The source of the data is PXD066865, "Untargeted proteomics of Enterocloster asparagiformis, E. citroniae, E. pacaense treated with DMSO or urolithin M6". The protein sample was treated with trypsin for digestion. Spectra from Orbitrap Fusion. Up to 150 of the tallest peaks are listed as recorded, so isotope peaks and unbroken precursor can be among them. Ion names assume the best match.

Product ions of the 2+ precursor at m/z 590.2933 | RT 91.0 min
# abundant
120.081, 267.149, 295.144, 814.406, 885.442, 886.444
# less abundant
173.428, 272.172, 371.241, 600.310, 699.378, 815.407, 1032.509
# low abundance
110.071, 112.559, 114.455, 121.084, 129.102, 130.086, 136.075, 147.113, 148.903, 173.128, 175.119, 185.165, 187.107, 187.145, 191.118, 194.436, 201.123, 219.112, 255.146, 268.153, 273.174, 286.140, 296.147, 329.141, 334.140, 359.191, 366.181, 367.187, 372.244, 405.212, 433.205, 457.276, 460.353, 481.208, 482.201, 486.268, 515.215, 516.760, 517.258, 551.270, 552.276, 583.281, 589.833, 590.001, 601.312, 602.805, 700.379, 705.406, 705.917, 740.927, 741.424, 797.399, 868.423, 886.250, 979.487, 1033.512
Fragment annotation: 120.08 = immonium F | 121.08 = immonium F 13C | 175.12 = y1 | 191.12 = int(FA-CO) | 219.11 = int(FA) | 255.15 = y2-NH3 | 267.15 = a2 | 268.15 = a2 13C | 272.17 = y2 | 273.17 = y2 13C | 286.14 = int(ADV) | 295.14 = b2 | 296.15 = b2 13C | 334.14 = int(FAD) | 366.18 = b3 | 367.19 = b3 13C | 371.24 = y3 | 372.24 = y3 13C | 433.21 = int(FADV) | 481.21 = b4 | 486.27 = y4 | 516.76 = y9^2+ | 517.26 = y9^2+ 13C | 583.28 = y5-NH3 | 600.31 = y5 | 601.31 = y5 13C | 699.38 = y6 | 700.38 = y6 13C | 814.41 = y7 | 815.41 = y7 13C | 868.42 = y8-NH3 | 885.44 = y8 | 886.44 = y8 13C | 1032.51 = y9 | 1033.51 = y9 13C
Best match: FFADVNDVPR
Probability correct: 0.99
Not ruled out: none close
Modified residues: none
Calculated monoisotopic mass: 1178.5720 Da
Precursor mass error: +0.0 ppm
Bonds covered: 9 of 9
Source protein: Glucosamine-6-phosphate deaminase (nagB, C0CVT2)
Species: [Clostridium] asparagiforme
Neutral mass: 1178.572 Da